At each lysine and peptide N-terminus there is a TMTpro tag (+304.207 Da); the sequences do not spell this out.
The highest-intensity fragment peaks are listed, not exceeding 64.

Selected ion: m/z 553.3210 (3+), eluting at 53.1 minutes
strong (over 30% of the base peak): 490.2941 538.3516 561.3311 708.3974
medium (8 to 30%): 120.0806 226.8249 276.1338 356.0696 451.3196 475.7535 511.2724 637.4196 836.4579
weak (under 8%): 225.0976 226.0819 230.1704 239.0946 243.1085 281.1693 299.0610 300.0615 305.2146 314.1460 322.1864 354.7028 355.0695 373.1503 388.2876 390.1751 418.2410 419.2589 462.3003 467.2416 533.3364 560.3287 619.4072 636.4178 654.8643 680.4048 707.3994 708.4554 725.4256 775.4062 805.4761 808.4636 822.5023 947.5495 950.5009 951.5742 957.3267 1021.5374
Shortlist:
  NAAFQNAVSK [99%]
Molecular formula: C61[13C]14H122N16[15N]4O21; Monoisotopic mass: 1656.9444 Da; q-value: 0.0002
Annotation:
ion	m/z
F immonium	120.0806
QN internal	243.1085
FQ internal	276.1338
tag ion	305.2146
QNA internal	314.1460
FQN internal	390.1751
b1	419.2589
y1	451.3196
a2	462.3003
b2	490.2941
a3	533.3364
y2	538.3516
b3	561.3311
y3-H2O	619.4072
y3	637.4196
a4	680.4048
b4	708.3974
y4	708.4554
y5-NH3	805.4761
a5	808.4636
y5	822.5023
b5	836.4579
b6	950.5009
b7	1021.5374

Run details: Digestion was done with trypsin. Acquired on Orbitrap Fusion Lumos.